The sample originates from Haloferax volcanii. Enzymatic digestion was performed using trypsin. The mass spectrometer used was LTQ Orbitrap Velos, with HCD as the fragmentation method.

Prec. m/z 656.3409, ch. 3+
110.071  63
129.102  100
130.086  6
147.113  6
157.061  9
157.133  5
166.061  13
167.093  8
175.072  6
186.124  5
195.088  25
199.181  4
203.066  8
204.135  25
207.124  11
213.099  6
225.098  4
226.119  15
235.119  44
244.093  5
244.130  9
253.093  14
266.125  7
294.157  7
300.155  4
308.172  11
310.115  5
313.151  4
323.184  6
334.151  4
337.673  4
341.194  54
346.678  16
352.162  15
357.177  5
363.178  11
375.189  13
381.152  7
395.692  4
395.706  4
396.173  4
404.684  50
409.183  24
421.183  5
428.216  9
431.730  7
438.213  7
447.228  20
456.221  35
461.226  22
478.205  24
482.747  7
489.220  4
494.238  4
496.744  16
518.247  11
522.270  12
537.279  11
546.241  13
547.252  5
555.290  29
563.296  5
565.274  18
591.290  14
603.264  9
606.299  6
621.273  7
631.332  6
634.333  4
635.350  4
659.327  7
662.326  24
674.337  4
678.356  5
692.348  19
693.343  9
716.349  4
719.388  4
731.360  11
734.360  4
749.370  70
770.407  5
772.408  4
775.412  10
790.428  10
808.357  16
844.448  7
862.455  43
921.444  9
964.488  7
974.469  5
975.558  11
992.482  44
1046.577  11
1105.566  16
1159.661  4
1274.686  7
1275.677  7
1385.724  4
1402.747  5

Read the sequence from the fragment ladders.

Precursor m/z 656.3409 at 3+ works out to 1966.001 Da neutral mass.

y ladder as read from the C-terminus, with water plus a proton (19.018) as the base:
y1 147.113: +128.095 = K
y2 204.135: +57.022 = G
y3 341.194: +137.059 = H
y4 456.221: +115.027 = D
y5 555.290: +99.069 = V
y6 692.348: +137.058 = H
y7 749.370: +57.022 = G
y8 862.455: +113.085 = L/I
y10 1046.577: +184.122 = possibly A + L/I (order not shown)
y11 1159.661: +113.084 = L/I
y12 1274.686: +115.025 = a mass that would fit D
y13 1402.747: +128.061 = Q
Taking the last y ion from MH+ leaves 564.26 = a gap (residues unknown)

b series read N-terminus first; origin at a proton (1.007):
b2 203.066: +202.059 = possibly A + M, or C + V, or D + S (order not shown)
b4 428.216: +225.150 = possibly K + P (order not shown)
b5 565.274: +137.058 = H
b7 808.357: +243.083 = possibly D + Q, or E + N, or G + W (order not shown)
b8 921.444: +113.087 = L/I
b9 992.482: +71.038 = A
b10 1105.566: +113.084 = L/I
b12 1275.677: +170.111 = possibly A + V, or G + L/I (order not shown)

Combined: {202.059}{225.150}HQ{115.025}LALLGHVDHGK. These steps give only the mass of each gap. L stands for leucine or isoleucine, which have the same mass.

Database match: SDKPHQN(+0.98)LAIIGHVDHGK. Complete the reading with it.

- SD: calculated 202.059, observed 202.059
- KP: calculated 225.148, observed 225.150
- N(+0.98): calculated 115.027, observed 115.025
Whole peptide: calculated 1966.002 Da, measured 1966.001.

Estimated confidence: very strong, 98%
Matched peaks: 110.071 = Imm-H, 129.102 = y1-H2O+, 130.086 = y1-NH3+, 147.113 = y1+, 167.093 = int GH-CO, 175.072 = a2+, 186.124 = y2-H2O+, 195.088 = int GH, 203.066 = b2+, 204.135 = y2+, 207.124 = int PH-CO, 225.098 = int DH-CO, 235.119 = int PH, 244.093 = int QN(+0.98), 244.130 = int DK, 253.093 = int DH, 266.125 = int HQ, 294.157 = int GHV, 300.155 = int N(+0.98)LA, 308.172 = int IGH, 310.115 = int DHG, 313.151 = b3-H2O+, 323.184 = y3-H2O+, 337.673 = y6-H2O++, 341.194 = y3+, 346.678 = y6++, 352.162 = int HVD, 357.177 = int QN(+0.98)L, 363.178 = int PHQ, 375.189 = y7++, 381.152 = int HQN(+0.98), 396.173 = b7-NH3++, 404.684 = b7++, 409.183 = int GHVD, 428.216 = b4+, 431.730 = y8++, 438.213 = y4-H2O+, 456.221 = y4+, 461.226 = b8++, 478.205 = int PHQN(+0.98), 489.220 = int HVDH, 494.238 = int HQN(+0.98)L, 496.744 = b9++, 537.279 = y5-H2O+, 555.290 = y5+, 565.274 = b5+, 591.290 = int PHQN(+0.98)L, 662.326 = int PHQN(+0.98)LA, 674.337 = y6-H2O+, 692.348 = y6+, 731.360 = y7-H2O+, 749.370 = y7+, 770.407 = y14++, 808.357 = b7+, 844.448 = y8-H2O+, 862.455 = y8+, 921.444 = b8+, 964.488 = a9+, 974.469 = b9-H2O+, 992.482 = b9+, 1046.577 = y10+, 1105.566 = b10+, 1159.661 = y11+, 1274.686 = y12+, 1275.677 = b12+, 1385.724 = y13-NH3+, 1402.747 = y13+